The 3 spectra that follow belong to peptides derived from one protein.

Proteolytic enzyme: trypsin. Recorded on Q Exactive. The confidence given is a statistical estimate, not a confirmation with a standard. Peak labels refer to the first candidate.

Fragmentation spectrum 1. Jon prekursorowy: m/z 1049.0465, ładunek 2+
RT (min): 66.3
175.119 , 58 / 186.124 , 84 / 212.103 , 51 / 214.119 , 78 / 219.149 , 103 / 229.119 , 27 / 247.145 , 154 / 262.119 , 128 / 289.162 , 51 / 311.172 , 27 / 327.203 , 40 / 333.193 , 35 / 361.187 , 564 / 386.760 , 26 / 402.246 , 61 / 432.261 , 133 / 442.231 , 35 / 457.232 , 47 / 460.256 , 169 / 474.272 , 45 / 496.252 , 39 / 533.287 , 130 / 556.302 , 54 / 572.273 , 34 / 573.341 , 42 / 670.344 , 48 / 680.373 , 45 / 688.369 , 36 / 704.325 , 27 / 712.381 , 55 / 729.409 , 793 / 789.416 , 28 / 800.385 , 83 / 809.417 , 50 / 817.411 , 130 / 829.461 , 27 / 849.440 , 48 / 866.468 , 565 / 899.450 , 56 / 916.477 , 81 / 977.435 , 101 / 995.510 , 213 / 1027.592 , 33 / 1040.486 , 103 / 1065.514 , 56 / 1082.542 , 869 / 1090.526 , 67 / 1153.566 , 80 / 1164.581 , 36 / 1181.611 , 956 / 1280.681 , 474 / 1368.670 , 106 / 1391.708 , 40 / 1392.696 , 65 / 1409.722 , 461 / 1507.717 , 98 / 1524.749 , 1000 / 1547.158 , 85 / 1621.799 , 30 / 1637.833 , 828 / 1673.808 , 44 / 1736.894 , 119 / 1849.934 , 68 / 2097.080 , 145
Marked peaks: 175.12 [y1 +R] | 289.16 [y2 +N] | 402.25 [y3 +L] | 533.29 [y4 +M] | 729.41 [y6 +PV] | 866.47 [y7 +H] | 995.51 [y8 +E] | 1082.54 [y9 +S] | 1181.61 [y10 +V] | 1280.68 [y11 +V] | 1409.72 [y12 +E] | 1524.75 [y13 +D] | 1637.83 [y14 +L] | 1736.89 [y15 +V] | 247.15 [b2 +VF] | 361.19 [b3 +N] | 460.26 [b4 +V] | 573.34 [b5 +L] | 688.37 [b6 +D] | 817.41 [b7 +E] | 916.48 [b8 +V] | 1368.67 [b12] | 712.38 [y6-NH3] | 849.44 [y7-NH3] | 1065.51 [y9-NH3] | 1164.58 [y10-NH3] | 1391.71 [y12-H2O] | 1392.70 [y12-NH3] | 1507.72 [y13-NH3] | 800.39 [b7-NH3] | 899.45 [b8-NH3] | 219.15 [a2] | 333.19 [a3] | 432.26 [a4] | 789.42 [a7] | 2097.08 [parent] | 186.12 [int NV-CO] | 214.12 [int NV] | 229.12 [int LD] | 262.12 [int FN] | 327.20 [int NVL] | 442.23 [int NVLD] | 457.23 [int VLDE] | 474.27 [int FNVL]
Candidates:
1. VFNVLDEVVSEHPVMLNR	near certain, 99%
Likely interfering peptide: SASHIALEC(cam)ALSTQPNVC(cam)LISEEIENEK (3+, m/z 1048.18): 496.25 [b5] | 680.37 [b7] | 809.42 [b8] | 1040.49 [b10] | 1090.53 [y9] | 1153.57 [b11] | 1673.81 [y14]

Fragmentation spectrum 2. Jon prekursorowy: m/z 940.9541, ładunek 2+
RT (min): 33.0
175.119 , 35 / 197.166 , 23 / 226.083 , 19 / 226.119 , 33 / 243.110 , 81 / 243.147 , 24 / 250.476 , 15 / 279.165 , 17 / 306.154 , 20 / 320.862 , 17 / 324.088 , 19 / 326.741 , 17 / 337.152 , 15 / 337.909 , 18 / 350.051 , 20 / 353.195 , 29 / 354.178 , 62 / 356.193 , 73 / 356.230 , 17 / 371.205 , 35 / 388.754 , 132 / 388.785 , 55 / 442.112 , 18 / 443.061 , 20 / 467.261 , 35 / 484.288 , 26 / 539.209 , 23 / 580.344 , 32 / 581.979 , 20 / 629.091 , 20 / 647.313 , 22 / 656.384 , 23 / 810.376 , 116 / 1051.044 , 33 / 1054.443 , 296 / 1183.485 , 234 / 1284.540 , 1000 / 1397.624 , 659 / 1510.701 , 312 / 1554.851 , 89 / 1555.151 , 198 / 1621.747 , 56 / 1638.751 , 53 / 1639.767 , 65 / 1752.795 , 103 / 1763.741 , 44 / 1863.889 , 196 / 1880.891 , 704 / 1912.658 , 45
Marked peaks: 175.12 [y1 +R] | 647.31 [y6] | 810.38 [y7 +Y] | 1054.44 [y9 +DE] | 1183.49 [y10 +E] | 1284.54 [y11 +T] | 1397.62 [y12 +L] | 1510.70 [y13 +L] | 1638.75 [y14 +Q] | 1752.80 [y15 +N] | 243.15 [b2 +KN] | 371.21 [b3 +Q] | 484.29 [b4 +L] | 1621.75 [y14-NH3] | 226.12 [b2-NH3] | 353.20 [b3-H2O] | 354.18 [b3-NH3] | 467.26 [b4-NH3] | 580.34 [b5-NH3] | 1880.89 [parent] | 243.11 [int NQ] | 356.19 [int NQL] | 1639.77 [y14 iso1]
Candidates:
1. KNQLLTEDEYSGAQER	near certain, 99%

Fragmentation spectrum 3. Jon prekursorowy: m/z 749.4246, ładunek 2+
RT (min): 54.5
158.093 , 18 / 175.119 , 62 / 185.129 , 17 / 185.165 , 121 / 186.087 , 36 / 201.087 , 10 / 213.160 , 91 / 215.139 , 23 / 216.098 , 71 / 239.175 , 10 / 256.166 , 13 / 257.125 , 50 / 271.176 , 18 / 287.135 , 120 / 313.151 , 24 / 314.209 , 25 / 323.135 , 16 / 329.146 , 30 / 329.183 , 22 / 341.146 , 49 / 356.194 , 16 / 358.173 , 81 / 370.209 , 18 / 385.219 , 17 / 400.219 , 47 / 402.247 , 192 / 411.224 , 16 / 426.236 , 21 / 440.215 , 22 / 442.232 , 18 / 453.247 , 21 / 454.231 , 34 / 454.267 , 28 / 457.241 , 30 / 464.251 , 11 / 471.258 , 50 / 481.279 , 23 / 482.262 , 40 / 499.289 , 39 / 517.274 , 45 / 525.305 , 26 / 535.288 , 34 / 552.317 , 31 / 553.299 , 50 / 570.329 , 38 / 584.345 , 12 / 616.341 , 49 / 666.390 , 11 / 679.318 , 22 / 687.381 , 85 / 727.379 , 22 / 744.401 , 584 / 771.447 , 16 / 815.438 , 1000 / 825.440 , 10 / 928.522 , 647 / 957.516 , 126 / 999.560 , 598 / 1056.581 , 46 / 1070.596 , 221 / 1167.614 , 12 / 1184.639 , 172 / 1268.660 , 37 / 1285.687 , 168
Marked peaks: 175.12 [y1 +R] | 402.25 [y3 +NL] | 517.27 [y4 +D] | 616.34 [y5 +V] | 687.38 [y6 +A] | 744.40 [y7 +G] | 815.44 [y8 +A] | 928.52 [y9 +I] | 999.56 [y10 +A] | 1070.60 [y11 +A] | 1184.64 [y12 +N] | 1285.69 [y13 +T] | 213.16 [b2 +VL] | 314.21 [b3 +T] | 499.29 [b5 +NA] | 570.33 [b6 +A] | 158.09 [y1-NH3] | 271.18 [y2-NH3] | 385.22 [y3-NH3] | 727.38 [y7-NH3] | 1167.61 [y12-NH3] | 1268.66 [y13-NH3] | 411.22 [b4-NH3] | 481.28 [b5-H2O] | 482.26 [b5-NH3] | 552.32 [b6-H2O] | 553.30 [b6-NH3] | 666.39 [b7-NH3] | 185.17 [a2] | 185.13 [int AI] | 186.09 [int NA] | 215.14 [int LT] | 216.10 [int TN] | 256.17 [int AAI] | 257.13 [int NAA] | 287.14 [int TNA] | 329.15 [int VDN] | 329.18 [int LTN] | 358.17 [int TNAA] | 370.21 [int NAAI] | 400.22 [int LTNA] | 442.23 [int VDNL]
Candidates:
1. VLTNAAIAGAVDNLR	near certain, 99%

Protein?
DNA-directed RNA polymerase subunit beta' (rpoC, A0AAE6M8H3, Treponema phagedenis).

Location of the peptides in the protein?
KNQLLTEDEYSGAQER (146-161), VFNVLDEVVSEHPVMLNR (397-414), VLTNAAIAGAVDNLR (1335-1349).

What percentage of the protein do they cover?
Covered residues: 49/1430 (3%).